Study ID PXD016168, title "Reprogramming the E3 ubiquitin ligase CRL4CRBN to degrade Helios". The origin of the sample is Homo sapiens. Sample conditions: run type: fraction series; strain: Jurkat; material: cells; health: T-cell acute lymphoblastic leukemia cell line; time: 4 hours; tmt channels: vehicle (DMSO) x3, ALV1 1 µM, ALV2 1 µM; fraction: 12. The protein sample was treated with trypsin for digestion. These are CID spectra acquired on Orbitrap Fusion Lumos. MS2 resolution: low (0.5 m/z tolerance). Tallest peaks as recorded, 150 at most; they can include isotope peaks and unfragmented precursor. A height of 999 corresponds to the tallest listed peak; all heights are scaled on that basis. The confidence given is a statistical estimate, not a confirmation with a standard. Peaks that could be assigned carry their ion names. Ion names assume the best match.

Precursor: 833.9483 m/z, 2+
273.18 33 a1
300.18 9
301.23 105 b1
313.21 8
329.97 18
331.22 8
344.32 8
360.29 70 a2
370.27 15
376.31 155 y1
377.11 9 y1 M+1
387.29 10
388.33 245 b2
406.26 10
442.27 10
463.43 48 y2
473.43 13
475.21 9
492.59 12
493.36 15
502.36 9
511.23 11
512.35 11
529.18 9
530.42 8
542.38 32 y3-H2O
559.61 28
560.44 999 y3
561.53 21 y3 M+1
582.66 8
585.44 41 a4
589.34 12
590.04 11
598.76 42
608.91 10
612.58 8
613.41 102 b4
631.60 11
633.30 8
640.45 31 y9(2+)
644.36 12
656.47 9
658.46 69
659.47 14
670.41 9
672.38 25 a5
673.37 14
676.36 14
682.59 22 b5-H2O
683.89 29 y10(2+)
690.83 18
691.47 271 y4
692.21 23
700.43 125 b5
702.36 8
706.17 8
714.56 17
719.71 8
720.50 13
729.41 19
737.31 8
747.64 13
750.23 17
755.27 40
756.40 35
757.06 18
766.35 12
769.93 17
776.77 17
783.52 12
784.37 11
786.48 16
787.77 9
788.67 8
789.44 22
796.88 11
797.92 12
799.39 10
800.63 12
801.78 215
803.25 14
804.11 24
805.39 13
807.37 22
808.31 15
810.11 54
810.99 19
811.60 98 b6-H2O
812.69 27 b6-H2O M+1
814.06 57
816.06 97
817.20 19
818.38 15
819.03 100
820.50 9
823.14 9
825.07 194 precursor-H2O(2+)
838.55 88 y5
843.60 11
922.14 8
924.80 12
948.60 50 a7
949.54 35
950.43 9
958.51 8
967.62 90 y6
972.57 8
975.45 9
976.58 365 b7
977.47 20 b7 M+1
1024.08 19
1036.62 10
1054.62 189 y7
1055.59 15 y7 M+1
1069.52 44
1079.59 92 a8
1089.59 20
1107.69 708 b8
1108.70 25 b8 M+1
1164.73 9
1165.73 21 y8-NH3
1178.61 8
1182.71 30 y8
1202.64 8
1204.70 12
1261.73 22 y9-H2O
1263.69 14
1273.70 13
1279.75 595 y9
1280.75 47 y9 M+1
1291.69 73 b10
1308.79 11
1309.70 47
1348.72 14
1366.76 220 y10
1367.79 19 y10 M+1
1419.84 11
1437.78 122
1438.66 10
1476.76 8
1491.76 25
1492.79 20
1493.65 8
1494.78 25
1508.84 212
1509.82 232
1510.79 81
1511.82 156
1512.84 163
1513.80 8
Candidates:
1. (tmt)-ASPQSEFMPSK(tmt) (0.99)
Formula: C68[13C]8H121N15[15N]2O22S; Monoisotopic mass: 1665.8802 Da; Mass error: +1.1 ppm; Backbone bonds with an ion: 10 of 10; Measured neutral mass: 1665.882 Da